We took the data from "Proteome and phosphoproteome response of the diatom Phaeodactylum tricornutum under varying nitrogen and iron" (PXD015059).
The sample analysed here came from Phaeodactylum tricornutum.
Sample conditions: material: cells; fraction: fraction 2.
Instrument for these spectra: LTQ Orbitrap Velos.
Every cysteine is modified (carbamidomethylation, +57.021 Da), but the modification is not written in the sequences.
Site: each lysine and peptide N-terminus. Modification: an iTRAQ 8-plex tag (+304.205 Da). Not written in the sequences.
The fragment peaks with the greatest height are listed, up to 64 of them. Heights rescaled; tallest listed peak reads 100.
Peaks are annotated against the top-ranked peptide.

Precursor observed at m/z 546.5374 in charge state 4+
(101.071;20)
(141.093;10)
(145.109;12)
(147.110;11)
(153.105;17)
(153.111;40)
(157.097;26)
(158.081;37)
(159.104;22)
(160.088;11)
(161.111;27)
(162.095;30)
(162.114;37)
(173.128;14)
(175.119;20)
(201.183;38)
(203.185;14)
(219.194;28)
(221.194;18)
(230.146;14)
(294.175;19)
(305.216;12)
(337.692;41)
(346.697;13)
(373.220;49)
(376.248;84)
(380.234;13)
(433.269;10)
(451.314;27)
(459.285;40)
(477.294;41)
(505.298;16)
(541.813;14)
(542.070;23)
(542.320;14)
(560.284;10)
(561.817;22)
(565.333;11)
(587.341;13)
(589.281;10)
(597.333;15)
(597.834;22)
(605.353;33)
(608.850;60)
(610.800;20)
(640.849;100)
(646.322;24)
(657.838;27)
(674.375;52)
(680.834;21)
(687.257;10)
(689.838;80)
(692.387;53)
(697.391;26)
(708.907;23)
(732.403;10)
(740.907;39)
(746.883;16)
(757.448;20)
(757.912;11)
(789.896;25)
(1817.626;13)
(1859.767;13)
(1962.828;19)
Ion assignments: 175.119 is y1+, 373.220 is y3+, 687.257 is y5+, 560.284 is y6++, 610.800 is y7++, 646.322 is y8++, 689.838 is y9++, 789.896 is y11++, 376.248 is b1+, 477.294 is b2+, 605.353 is b3+, 692.387 is b4+, 589.281 is y5-H3PO4+, 561.817 is y7-H3PO4++, 597.333 is y8-H3PO4++, 640.849 is y9-H3PO4++, 657.838 is y9-CH4SO++, 680.834 is y9-H2O++, 697.391 is y10-H3PO4++, 740.907 is y11-H3PO4++, 459.285 is b2-H2O+, 587.341 is b3-H2O+, 674.375 is b4-H2O+, 101.071 is immonium Q, 305.216 is whole tag, 597.834 is y8-H3PO4++ M+1
Best hit: ATQSLSATKM(ox)S(ph)PTR (confident)
Mods: oxidation on M10 and phosphorylation on S11
Elemental formula: C74[13C]14H156N25[15N]2O32PS
Monoisotopic mass: 2182.1278 Da
Explained intensity: 52%
Backbone bonds with an ion: 11 of 13
Order not shown by the fragments: M10-S11, P12-T13